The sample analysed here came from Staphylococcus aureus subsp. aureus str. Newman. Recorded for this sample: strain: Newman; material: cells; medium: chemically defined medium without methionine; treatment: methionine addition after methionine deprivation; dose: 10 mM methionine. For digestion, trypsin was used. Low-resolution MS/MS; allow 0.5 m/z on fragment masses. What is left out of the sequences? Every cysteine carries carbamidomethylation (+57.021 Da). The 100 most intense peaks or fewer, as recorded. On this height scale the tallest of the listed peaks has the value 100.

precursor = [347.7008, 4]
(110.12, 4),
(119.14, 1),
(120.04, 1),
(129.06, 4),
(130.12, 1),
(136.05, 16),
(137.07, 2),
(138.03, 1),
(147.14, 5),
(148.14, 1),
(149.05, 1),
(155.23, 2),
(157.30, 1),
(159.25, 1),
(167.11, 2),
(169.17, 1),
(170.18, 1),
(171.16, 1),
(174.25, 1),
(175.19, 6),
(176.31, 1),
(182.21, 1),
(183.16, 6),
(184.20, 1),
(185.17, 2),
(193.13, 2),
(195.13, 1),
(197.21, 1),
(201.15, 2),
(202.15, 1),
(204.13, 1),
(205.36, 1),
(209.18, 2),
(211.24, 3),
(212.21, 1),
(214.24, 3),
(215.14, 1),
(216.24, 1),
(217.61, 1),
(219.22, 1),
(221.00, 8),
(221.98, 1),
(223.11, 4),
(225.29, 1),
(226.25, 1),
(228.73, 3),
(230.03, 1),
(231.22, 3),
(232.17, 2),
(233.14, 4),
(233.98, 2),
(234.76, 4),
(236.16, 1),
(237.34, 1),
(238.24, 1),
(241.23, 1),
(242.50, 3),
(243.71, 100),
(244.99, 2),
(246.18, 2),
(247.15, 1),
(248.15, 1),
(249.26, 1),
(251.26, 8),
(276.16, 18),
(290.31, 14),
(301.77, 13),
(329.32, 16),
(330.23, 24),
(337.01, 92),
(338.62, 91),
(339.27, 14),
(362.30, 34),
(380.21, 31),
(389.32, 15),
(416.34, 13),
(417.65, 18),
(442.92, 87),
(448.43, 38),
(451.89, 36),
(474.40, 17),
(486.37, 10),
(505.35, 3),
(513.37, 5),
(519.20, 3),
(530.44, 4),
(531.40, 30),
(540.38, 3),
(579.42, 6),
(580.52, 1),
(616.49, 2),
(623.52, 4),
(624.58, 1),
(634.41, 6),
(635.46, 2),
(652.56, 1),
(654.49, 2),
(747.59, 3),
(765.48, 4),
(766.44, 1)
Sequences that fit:
1. HIEIGSKHPLTR - 99%
Mods: none | Molecular formula: C61H102N20O17 | Cleavages seen: 9 of 11
Peak identities:
243.71 → y4^2+
337.01 → y9^3+
442.92 → b8-H2O^2+
448.43 → y8^2+
451.89 → b8^2+
362.30 → b3-H2O
380.21 → b3
417.65 → y11^3+
276.16 → y2
389.32 → y3
301.77 → b8^3+
486.37 → y4
251.26 → b2
175.19 → y1
623.52 → y5
765.48 → b7
766.44 → b7 M+1
624.58 → y5 M+1